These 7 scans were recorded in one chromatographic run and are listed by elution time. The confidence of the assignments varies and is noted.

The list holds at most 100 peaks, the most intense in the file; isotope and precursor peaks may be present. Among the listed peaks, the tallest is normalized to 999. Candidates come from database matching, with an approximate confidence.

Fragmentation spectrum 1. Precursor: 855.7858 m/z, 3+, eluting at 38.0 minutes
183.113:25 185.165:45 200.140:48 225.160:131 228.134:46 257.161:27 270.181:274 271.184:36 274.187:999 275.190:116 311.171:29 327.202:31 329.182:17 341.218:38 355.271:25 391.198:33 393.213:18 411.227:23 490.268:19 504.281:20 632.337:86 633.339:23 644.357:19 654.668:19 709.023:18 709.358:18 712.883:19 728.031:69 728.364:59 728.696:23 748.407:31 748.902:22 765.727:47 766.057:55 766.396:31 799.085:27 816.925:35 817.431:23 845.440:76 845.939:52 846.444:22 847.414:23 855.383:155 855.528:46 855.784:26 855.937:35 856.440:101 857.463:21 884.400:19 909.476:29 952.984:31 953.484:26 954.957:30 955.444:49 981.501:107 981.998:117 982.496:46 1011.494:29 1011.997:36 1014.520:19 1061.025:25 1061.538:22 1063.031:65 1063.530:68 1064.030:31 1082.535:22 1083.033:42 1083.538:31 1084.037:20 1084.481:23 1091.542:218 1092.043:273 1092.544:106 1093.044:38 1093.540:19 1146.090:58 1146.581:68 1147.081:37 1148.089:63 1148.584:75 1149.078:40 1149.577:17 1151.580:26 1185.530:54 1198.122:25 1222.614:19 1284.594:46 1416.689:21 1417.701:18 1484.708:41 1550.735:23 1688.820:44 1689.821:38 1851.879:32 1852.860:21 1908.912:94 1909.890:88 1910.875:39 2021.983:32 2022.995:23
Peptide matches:
1. VAVIGYGSQGHAHALSLRDSGVDVR at M+1, probability 99%
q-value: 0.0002
Assigned peaks: y2 (274.187), y6 (632.337), y12²⁺ (644.357), y13²⁺ (712.883), y14²⁺ (748.407), y15²⁺ (816.925), y16²⁺ (845.440), y18²⁺ (952.984), y19²⁺ (981.501), y20²⁺ (1063.031), y21²⁺ (1091.542), y22²⁺ (1148.089), y22³⁺ (765.727), b3 (270.181), b23²⁺ (1146.090), y2-NH3 (257.161), y21-H2O²⁺ (1082.535), y21-NH3²⁺ (1083.033), b9-H2O (857.463), int(AVIG) (341.218), int(IGYG) (391.198), b3+i (271.184), y2+i (275.190), y6+i (633.339), y14²⁺+i (748.902), y22³⁺+i (766.057), y22³⁺+2i (766.396), y15²⁺+i (817.431), y16²⁺+i (845.939), y16²⁺+2i (846.444), y18²⁺+i (953.484), y19²⁺+i (981.998), y19²⁺+2i (982.496), y20²⁺+i (1063.530), y20²⁺+2i (1064.030), y21-NH3²⁺+i (1083.538), y21-NH3²⁺+2i (1084.037), y21²⁺+i (1092.043), y21²⁺+2i (1092.544), y21²⁺+3i (1093.044), y22²⁺+i (1148.584), y22²⁺+2i (1149.078), y22²⁺+3i (1149.577)

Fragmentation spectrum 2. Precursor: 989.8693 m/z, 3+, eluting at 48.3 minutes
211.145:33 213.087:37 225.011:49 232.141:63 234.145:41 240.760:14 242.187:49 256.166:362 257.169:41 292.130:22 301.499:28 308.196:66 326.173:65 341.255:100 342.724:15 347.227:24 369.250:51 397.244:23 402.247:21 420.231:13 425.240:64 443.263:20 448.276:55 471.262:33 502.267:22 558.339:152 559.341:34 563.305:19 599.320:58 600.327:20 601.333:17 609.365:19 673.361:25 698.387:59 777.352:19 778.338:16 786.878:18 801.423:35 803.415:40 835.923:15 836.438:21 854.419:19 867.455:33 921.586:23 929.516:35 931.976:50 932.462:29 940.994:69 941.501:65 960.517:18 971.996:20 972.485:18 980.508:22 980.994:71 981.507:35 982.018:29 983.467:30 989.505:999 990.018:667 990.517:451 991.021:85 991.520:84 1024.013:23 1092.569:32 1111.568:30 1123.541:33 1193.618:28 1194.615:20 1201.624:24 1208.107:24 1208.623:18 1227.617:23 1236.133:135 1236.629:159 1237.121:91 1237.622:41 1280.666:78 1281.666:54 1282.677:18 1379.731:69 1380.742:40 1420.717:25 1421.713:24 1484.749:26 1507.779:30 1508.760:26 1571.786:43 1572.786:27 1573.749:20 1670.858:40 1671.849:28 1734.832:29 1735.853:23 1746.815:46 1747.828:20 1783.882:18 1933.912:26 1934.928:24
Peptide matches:
1. IAALKPDLVIAQYSGMK[+57.0215]KEQYDTLSK, probability 60%
2. IAALKPDLVIAQYSGM[+57.0215]KKEQYDTLSK, probability 15%
3. none of these, probability 25%
The peaks do not settle the modification site.
Assigned peaks (top candidate): y2 (234.145), y3 (347.227), y4 (448.276), y5 (563.305), y7 (854.419), y8 (983.467), y9 (1111.568), y12 (1484.749), y13 (1571.786), y14 (1734.832), y16 (1933.912), y17²⁺ (1024.013), y21²⁺ (1236.133), b3 (256.166), b4 (369.250), b9 (921.586), y21-NH3²⁺ (1227.617), a4 (341.255), int(PDL) (326.173), int(PDLV) (425.240), int(K[+57.0215]KE) (443.263), int(PDLVIA) (609.365), b3+i (257.169), y21²⁺+i (1236.629), y21²⁺+2i (1237.121), y21²⁺+3i (1237.622), y13+i (1572.786), y16+i (1934.928)

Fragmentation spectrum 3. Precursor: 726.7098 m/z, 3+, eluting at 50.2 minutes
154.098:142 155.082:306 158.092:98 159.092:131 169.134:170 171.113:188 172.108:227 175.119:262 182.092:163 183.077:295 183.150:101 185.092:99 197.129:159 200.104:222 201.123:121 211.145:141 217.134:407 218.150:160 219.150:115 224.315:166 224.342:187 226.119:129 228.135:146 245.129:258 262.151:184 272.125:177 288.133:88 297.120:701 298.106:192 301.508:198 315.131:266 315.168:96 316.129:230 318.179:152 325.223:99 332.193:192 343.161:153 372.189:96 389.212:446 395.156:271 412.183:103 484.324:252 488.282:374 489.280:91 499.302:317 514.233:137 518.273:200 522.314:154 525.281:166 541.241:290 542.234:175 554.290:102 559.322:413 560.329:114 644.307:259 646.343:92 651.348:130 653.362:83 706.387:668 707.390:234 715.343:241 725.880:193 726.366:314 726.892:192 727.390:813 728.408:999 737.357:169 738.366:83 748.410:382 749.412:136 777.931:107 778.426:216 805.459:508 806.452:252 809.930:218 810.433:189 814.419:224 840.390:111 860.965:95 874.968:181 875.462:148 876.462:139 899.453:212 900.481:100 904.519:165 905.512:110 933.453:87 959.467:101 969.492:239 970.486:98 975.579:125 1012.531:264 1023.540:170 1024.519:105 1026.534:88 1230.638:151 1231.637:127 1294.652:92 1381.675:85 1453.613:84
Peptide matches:
1. QADPFPVKGM[+15.9949]DAVVFAVGNAK at M+1, probability 99%
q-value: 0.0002
Assigned peaks: y2 (218.150), y3 (332.193), y4 (389.212), y5 (488.282), y6 (559.322), y7 (706.387), y8 (805.459), y9 (904.519), y10 (975.579), y13 (1294.652), y16²⁺ (809.930), b2 (200.104), b3 (315.131), b4 (412.183), y2-NH3 (201.123), y3-NH3 (315.168), y4-NH3 (372.189), y16-CH4SO²⁺ (777.931), y17-NH3²⁺ (874.968), b2-H2O (182.092), b2-NH3 (183.077), b3-H2O (297.120), b3-NH3 (298.106), b4-NH3 (395.156), b5-H2O (541.241), b5-NH3 (542.234), b7-H2O (737.357), a2 (172.108), int(AVG) (228.135), int(VFA) (318.179), int(PVK) (325.223), int(PVKGM[+15.9949]D) (644.307), y5+i (489.280), y6+i (560.329), y7+i (707.390), b7-H2O+i (738.366), y16²⁺+i (810.433)

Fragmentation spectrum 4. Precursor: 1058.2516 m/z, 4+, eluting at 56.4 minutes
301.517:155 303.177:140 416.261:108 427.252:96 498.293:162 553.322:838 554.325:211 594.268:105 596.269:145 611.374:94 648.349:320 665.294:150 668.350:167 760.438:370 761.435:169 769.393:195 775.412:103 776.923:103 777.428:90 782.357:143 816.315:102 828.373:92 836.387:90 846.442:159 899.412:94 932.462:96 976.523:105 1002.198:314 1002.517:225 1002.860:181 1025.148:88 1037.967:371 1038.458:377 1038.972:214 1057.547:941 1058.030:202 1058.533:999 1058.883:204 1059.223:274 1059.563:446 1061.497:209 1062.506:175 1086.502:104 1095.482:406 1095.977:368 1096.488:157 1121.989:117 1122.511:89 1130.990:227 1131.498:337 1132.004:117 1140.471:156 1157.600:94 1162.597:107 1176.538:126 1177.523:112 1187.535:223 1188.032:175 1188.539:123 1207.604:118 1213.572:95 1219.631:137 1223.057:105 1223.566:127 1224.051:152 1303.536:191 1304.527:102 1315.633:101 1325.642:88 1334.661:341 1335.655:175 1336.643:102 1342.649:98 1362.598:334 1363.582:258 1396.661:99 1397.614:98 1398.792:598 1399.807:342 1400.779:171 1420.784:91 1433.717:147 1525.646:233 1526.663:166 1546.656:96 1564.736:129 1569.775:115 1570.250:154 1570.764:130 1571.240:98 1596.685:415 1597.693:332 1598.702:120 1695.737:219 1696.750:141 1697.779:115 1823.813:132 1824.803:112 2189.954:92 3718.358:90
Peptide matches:
1. GFASDNYAGAHPEVLAALALAN[+0.9840]GGHQVAYGEDEYTDHLQR at M+1, probability 90%
Assigned peaks: y2 (303.177), y3 (416.261), y4 (553.322), y5 (668.350), y6 (769.393), y7 (932.462), y8 (1061.497), y9 (1176.538), y11 (1362.598), y12 (1525.646), y13 (1596.685), y14 (1695.737), y15 (1823.813), y18²⁺ (1037.967), y19 (2189.954), y19²⁺ (1095.482), y20²⁺ (1130.990), y21²⁺ (1187.535), y22²⁺ (1223.057), y29²⁺ (1569.775), b17²⁺ (836.387), y20-H2O²⁺ (1121.989), y4+i (554.325), y8+i (1062.506), y19²⁺+i (1095.977), y19²⁺+2i (1096.488), y20²⁺+i (1131.498), y20²⁺+2i (1132.004), y21²⁺+i (1188.032), y21²⁺+2i (1188.539), y22²⁺+i (1223.566), y12+i (1526.663), y13+i (1597.693), y13+2i (1598.702), y14+i (1696.750), y15+i (1824.803)

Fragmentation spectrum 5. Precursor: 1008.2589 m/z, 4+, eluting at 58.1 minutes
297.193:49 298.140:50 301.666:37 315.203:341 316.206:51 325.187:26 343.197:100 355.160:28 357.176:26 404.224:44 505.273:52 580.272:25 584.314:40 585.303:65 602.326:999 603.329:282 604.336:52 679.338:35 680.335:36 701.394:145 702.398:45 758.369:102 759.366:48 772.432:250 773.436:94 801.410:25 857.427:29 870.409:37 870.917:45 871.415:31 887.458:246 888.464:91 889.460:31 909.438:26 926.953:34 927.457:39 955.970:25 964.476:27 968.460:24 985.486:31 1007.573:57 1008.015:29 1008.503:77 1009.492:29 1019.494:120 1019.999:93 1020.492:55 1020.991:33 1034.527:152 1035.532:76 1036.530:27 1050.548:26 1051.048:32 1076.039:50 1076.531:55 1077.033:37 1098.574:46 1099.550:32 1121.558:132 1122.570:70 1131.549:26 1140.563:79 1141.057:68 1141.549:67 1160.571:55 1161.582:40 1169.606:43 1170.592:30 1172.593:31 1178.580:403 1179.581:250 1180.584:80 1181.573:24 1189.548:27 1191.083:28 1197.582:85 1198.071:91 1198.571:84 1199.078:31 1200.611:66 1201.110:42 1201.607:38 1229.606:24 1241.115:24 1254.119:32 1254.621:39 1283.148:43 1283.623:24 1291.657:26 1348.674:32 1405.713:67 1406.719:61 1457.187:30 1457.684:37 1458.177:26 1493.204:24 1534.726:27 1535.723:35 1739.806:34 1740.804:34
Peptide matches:
1. ATGLPGEGPQVM[+15.9949]VIHHEQADLGQLEGGIGSFDAVPTGTAR at M+1, probability 75%
2. ATGLPGEGPQ[+0.9840]VM[+15.9949]VIHHEQADLGQLEGGIGSFDAVPTGTAR, probability 5%
3. none of these, probability 20%
Either deamidation, or the instrument picked a heavier isotope.
Assigned peaks (top candidate): y4 (404.224), y5 (505.273), y6 (602.326), y6²⁺ (301.666), y7 (701.394), y8 (772.432), y9 (887.458), y10 (1034.527), y11 (1121.558), y12 (1178.580), y13 (1291.657), y14 (1348.674), y15 (1405.713), y36³⁺ (1229.606), b4 (343.197), y6-H2O (584.314), y6-NH3 (585.303), y12-H2O (1160.571), b4-H2O (325.187), a4 (315.203), int(ADLG) (357.176), a4+i (316.206), y6+i (603.329), y6+2i (604.336), y7+i (702.398), y8+i (773.436), y9+i (888.464), y9+2i (889.460), y10+i (1035.532), y10+2i (1036.530), y11+i (1122.570), y12-H2O+i (1161.582), y12+i (1179.581), y12+2i (1180.584), y15+i (1406.719)

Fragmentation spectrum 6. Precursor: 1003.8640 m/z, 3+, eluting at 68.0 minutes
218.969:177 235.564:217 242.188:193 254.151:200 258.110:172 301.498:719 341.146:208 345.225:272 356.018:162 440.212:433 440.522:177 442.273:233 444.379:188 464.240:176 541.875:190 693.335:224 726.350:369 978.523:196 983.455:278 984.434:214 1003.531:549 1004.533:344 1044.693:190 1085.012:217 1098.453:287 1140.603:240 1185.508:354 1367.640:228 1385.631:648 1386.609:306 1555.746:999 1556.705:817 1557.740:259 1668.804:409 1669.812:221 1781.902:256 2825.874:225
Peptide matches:
1. ATVDAASLGLGVTALIGISLSDAADHEDVAR at M+1, probability 90%
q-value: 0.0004
Assigned peaks: y3 (345.225), y6 (726.350), y9 (983.455), y11 (1185.508), y13 (1385.631), y15 (1555.746), y16 (1668.804), y17 (1781.902), y23²⁺ (1140.603), y13-H2O (1367.640), b3-H2O (254.151), b5-H2O (440.212), int(DAA) (258.110), y16+i (1669.812)

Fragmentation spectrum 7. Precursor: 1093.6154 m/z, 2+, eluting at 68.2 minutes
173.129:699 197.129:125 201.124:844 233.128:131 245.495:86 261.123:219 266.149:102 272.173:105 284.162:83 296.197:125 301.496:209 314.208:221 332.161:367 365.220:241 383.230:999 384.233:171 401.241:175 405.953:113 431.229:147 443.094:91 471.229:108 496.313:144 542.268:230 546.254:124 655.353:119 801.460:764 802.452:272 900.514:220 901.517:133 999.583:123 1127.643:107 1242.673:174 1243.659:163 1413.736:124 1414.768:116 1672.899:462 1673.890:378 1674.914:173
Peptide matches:
1. TVLSIPYAVDQVVPMLEAIK, probability 90%
Error: +4.3 ppm
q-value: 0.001
Termini: one end was not made by the enzyme
Assigned peaks: y7 (801.460), y8 (900.514), y9 (999.583), y10 (1127.643), y11 (1242.673), y15 (1672.899), b2 (201.124), b3 (314.208), b4 (401.241), b3-H2O (296.197), b4-H2O (383.230), b5-H2O (496.313), a2 (173.129), int(VP) (197.129), int(PY-CO) (233.128), int(PY) (261.123), int(PYA) (332.161), int(PYAV) (431.229), int(PMLE) (471.229), int(PMLEA) (542.268), int(PYAVD) (546.254), int(PMLEAI) (655.353), b4-H2O+i (384.233), y8+i (901.517), y15+i (1673.890)

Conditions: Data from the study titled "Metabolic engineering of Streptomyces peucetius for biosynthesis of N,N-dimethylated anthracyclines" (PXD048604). The sample originates from Streptomyces peucetius subsp. caesius. Digestion enzyme: trypsin. Spectra were recorded on Q Exactive HF using HCD fragmentation.